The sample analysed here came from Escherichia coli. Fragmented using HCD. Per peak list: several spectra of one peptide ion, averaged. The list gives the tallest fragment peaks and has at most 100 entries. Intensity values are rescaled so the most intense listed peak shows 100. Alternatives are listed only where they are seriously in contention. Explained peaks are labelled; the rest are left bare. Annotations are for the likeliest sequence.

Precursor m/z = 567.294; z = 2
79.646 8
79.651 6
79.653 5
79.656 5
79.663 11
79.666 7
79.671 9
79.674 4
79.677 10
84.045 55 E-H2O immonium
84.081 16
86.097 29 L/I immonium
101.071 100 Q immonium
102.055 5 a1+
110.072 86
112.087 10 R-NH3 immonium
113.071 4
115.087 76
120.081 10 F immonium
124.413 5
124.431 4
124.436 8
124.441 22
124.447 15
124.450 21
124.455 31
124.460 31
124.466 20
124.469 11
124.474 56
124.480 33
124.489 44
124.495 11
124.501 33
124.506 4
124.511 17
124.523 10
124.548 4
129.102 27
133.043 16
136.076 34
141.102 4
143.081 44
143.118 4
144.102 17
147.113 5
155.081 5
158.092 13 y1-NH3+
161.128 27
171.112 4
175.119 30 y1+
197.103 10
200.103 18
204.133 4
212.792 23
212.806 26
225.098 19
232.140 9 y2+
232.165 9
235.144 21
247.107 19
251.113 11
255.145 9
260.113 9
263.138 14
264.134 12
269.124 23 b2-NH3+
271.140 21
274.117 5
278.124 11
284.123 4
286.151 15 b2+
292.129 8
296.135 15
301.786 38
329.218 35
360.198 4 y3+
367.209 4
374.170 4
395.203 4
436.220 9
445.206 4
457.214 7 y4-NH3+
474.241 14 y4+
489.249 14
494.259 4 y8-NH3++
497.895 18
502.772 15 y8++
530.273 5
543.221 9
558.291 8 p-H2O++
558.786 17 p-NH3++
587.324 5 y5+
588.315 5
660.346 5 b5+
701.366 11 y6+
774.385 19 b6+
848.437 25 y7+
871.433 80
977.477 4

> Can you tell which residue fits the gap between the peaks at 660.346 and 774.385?
Gap: 114.039 | Match: asparagine (N) | Residue mass: 114.043

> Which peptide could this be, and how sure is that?
ERFNLNQGR
Posterior probability: 0.99

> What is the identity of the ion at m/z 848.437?
The ion at m/z 848.437 is y7+, corresponding to the last 7 residues (FNLNQGR), charge 1+.

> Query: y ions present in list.
y1, y2, y3, y4, y5, y6, y7 and y8.